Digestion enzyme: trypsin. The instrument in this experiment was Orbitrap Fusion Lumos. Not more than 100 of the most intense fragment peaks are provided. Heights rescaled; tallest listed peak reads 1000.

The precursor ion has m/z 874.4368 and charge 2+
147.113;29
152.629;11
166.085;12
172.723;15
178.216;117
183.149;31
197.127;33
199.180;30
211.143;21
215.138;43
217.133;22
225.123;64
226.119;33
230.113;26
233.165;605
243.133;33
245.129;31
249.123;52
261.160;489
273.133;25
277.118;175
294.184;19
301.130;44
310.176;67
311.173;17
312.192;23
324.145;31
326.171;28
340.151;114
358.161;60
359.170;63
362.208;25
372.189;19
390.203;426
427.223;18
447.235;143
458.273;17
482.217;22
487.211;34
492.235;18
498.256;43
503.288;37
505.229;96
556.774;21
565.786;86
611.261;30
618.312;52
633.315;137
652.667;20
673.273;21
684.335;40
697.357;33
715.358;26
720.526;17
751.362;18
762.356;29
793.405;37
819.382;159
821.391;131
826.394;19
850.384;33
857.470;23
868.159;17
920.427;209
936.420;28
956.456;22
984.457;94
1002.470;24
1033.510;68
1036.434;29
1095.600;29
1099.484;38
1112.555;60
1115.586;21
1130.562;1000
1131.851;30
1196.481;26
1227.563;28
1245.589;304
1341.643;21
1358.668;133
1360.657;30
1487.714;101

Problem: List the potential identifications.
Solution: LFELDPLTGEWHYK
Confidence: 99%

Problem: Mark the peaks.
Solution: y9 (1130.562); a2 (233.165); b2 (261.160); b3 (390.203); y10 (1245.589); y7 (920.427); int(FE) (277.118); y6 (819.382); y3 (447.235); y4 (633.315); y11 (1358.668); int(ELD-H2O) (340.151); y12 (1487.714); int(FELD) (505.229); y9++ (565.786); y8 (1033.510); y2 (310.176); int(EL-H2O) (225.123); int(ELD) (358.161); y9-H2O (1112.555); int(FE-CO) (249.123); b5 (618.312); int(HY) (301.130); int(LT) (215.138); int(PLTGE) (498.256); int(PLTGEW) (684.335); b4 (503.288); int(WHY) (487.211); int(LT-H2O) (197.127); int(EL) (243.133); b6-H2O (697.357); int(PL-CO) (183.149); int(WH) (324.145); y5 (762.356); y1 (147.113); int(LDP) (326.171); a3 (362.208); int(HY-CO) (273.133); int(PLT) (312.192); int(PL) (211.143); y9-H2O++ (556.774); y11-NH3 (1341.643); b3-H2O (372.189); int(PLT-H2O) (294.184)

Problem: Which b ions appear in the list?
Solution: b2, b3, b4 and b5.